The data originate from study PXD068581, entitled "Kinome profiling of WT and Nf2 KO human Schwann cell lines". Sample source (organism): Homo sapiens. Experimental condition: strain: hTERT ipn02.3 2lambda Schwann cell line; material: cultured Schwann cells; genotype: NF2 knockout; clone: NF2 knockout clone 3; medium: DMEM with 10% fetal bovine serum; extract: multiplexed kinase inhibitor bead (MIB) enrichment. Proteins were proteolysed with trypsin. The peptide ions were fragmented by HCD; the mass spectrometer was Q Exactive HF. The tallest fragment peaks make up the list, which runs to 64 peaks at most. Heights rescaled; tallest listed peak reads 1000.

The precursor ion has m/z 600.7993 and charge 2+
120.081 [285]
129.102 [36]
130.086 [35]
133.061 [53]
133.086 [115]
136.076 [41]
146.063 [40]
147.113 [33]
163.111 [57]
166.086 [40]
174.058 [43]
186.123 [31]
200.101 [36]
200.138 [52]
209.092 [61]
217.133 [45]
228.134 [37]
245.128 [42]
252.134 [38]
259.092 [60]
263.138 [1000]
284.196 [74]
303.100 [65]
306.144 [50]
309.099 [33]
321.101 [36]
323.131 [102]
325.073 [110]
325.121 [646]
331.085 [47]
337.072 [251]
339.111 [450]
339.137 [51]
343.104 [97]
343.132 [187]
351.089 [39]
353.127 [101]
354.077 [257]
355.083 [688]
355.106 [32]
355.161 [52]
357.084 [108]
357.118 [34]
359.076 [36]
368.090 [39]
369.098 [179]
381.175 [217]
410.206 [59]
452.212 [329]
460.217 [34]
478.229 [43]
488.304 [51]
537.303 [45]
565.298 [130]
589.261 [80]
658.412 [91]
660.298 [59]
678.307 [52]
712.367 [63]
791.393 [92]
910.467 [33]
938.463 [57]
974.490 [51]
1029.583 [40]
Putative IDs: {"EPPPGEAIFPF": 0.99}
Modified residues: none
Chemical formula: C59H81N11O16
Mass error: -1.9 ppm
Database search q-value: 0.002
From protein: Importin-8 (IPO8, O15397)
Taxon: Homo sapiens
Precursor neutral mass: 1199.584 Da
Residues whose order the peaks leave open: E1-P2, P3-G5, E6-A7
Annotation: immonium F (120.08), y1 (166.09), b2-H2O (209.09), y2-H2O (245.13), internal-PPG (252.13), y2 (263.14), b3-H2O (306.14), internal-PGEA (355.16), internal-PPGE (381.18), y3 (410.21), internal-PPGEA (452.21), b5-H2O (460.22), b5 (478.23), internal-PPGEAI (565.30), b6-H2O (589.26), b7-H2O (660.30), b7 (678.31), b8 (791.39), a9 (910.47), b9 (938.46), y9 (974.49)